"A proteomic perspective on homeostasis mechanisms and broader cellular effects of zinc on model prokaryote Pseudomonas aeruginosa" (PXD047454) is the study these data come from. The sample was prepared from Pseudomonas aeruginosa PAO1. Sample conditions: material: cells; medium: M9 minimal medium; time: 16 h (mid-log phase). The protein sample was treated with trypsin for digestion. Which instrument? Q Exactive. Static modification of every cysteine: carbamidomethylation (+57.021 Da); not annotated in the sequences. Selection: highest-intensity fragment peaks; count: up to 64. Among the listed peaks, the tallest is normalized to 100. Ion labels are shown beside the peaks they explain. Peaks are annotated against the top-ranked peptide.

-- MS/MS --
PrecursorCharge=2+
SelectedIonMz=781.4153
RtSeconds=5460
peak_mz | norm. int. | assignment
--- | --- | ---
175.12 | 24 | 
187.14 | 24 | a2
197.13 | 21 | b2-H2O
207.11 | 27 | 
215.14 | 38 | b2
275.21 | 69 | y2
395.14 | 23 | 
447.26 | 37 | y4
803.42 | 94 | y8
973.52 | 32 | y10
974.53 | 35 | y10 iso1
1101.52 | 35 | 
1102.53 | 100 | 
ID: ITLNM(+15.99)GLGEAVGDKK
How sure: 90%
Modified residues: oxidation on M5
Theoretical neutral mass: 1560.8181 Da
Backbone bonds with an ion: 5 of 14
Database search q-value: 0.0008
Source protein: Large ribosomal subunit protein uL5 (rplE, Q9HWE7)
Position in protein: 34-48
Organism: Pseudomonas aeruginosa
Measured neutral mass: 1560.816 Da